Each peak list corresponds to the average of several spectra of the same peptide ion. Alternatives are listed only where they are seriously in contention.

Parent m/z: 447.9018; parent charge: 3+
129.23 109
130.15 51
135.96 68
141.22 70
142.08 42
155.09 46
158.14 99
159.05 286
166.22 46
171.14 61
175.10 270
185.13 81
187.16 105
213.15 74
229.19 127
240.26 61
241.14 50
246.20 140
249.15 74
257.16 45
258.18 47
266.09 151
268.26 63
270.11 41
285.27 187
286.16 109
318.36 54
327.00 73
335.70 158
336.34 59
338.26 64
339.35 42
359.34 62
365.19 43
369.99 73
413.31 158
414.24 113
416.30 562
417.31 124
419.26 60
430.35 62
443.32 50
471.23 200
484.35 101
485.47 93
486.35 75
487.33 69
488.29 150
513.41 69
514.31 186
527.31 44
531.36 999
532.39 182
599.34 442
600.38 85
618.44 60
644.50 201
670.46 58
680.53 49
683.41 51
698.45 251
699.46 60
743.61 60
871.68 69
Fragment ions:
* 175.10 = y1 +R
* 246.20 = y2 +A
* 359.34 = y3 +L
* 416.30 = y4 +G
* 531.36 = y5 +N(+0.98)
* 644.50 = y6 +L
* 743.61 = y7 +V
* 871.68 = y8 +Q
* 187.16 = b2 +DA
* 471.23 = b4 +FH
* 599.34 = b5 +Q
* 698.45 = b6 +V
* 158.14 = y1-NH3
* 229.19 = y2-NH3
* 514.31 = y5-NH3
* 159.05 = a2
* 417.31 = y4 M+1
* 532.39 = y5 M+1
* 600.38 = b5 M+1
* 699.46 = b6 M+1
Proposed sequence: DAFHQVLN(+0.98)GLAR (99%)
Modified residues: deamidation on N8
Share of listed intensity explained: 58%
Cleavages seen: 9 of 11
Residues whose order the peaks leave open: D1-A2, F3-H4

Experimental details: The sample is from Zea mays. Note that fragmentation was by HCD. Fragment masses are of low resolution, good to about 0.5 m/z.